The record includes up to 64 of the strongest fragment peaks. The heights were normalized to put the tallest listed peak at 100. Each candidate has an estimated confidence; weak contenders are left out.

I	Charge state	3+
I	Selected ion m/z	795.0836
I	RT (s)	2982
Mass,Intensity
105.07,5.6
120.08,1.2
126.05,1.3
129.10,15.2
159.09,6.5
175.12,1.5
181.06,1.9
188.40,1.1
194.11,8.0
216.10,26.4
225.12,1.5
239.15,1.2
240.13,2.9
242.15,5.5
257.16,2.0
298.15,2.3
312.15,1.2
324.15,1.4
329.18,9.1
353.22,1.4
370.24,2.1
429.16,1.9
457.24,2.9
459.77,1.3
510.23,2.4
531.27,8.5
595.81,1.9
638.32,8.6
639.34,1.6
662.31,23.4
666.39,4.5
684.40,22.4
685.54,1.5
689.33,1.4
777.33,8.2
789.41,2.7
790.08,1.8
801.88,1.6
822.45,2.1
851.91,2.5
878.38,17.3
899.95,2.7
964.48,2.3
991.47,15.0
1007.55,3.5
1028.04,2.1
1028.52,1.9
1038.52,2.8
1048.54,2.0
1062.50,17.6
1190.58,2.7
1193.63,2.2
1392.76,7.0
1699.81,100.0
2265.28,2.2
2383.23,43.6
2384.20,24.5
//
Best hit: SQLQKVPPEWKALTDMPQMR
Probability: 99%
Mass error: +4.3 ppm
Matched intensity: 79%
Bonds covered: 15 of 19
Protein: Fibrinogen alpha chain (FGA, P02671)
Measured neutral mass: 2382.229 Da
Peak annotations: 1699.81 y14; 2383.23 precursor; 216.10 b2; 662.31 y5; 684.40 b6; 1062.50 y9; 878.38 y7; 991.47 y8; 329.18 b3; 638.32 PPEWK internal; 531.27 y4; 777.33 y6; 1392.76 b12; 159.09 immonium W; 242.15 QL internal; 666.39 b6-H2O; 1007.55 b9; 457.24 b4; 789.41 precursor-NH3^3; 899.95 y15^2; 510.23 PPEW internal; 1193.63 b10; 1028.04 y17^2; 370.24 LQK internal; 257.16 QK internal; 595.81 y10^2; 801.88 y13^2; 175.12 y1; 324.15 PPE internal; 312.15 b3-NH3

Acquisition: The sample analysed here came from Homo sapiens. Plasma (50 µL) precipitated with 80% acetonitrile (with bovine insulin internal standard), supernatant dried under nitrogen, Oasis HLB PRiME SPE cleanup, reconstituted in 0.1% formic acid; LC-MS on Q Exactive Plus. Conditions of this sample: material: blood plasma; extract: acetonitrile precipitation and HLB solid-phase extraction (peptides). Protease: none.